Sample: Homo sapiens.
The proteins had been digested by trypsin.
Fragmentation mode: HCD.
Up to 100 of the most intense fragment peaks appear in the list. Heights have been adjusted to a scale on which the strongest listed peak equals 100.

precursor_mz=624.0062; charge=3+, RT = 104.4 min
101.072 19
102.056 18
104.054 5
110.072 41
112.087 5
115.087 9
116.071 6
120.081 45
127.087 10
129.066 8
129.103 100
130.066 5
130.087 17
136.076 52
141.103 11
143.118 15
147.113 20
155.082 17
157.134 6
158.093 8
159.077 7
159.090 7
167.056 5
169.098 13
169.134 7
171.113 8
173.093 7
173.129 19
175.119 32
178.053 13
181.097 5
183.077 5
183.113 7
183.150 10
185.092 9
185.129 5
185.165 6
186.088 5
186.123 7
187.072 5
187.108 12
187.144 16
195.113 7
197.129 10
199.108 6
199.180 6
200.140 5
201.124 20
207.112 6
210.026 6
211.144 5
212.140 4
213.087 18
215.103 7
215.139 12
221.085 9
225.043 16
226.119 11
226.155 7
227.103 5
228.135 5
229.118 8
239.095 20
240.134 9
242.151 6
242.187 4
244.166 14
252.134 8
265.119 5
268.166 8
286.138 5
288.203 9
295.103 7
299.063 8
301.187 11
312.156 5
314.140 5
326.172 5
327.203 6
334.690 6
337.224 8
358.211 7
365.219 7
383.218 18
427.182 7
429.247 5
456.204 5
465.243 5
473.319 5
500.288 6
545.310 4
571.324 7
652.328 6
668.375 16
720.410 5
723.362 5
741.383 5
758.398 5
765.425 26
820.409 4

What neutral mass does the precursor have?
1868.997 Da, calculated as (m/z − 1.00728) × 3.

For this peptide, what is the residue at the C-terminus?
K = lysine.

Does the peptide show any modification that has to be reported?
Nope.

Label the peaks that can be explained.
m/z 129.10: y1-H2O
m/z 130.09: y1-NH3
m/z 147.11: y1
m/z 155.08: b2-H2O
m/z 173.09: b2
m/z 186.12: y2-H2O
m/z 187.11: y2-NH3
m/z 268.17: b3-H2O
m/z 301.19: y3
m/z 326.17: y8-NH3++
m/z 334.69: y8++
m/z 358.21: y4
m/z 365.22: b4-H2O
m/z 383.22: y9++
m/z 429.25: y5
m/z 500.29: y6
m/z 571.32: y7
m/z 652.33: b7-H2O
m/z 668.38: y8
m/z 723.36: b8-H2O
m/z 741.38: b8
m/z 765.43: y9
m/z 820.41: b9-H2O

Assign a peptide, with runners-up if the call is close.
ATLPDTAAPPGLPPAAAGPGK [98%]

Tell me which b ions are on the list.
b2 and b8.

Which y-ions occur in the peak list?
y1, y3, y4, y5, y6, y7, y8 and y9.

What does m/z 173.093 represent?
For m/z 173.093, the assignment is b2: the first 2 residues (AT), charge 1+.

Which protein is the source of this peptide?
Protein mono-ADP-ribosyltransferase PARP14 (PARP14, Q460N5), residues 980 to 1000.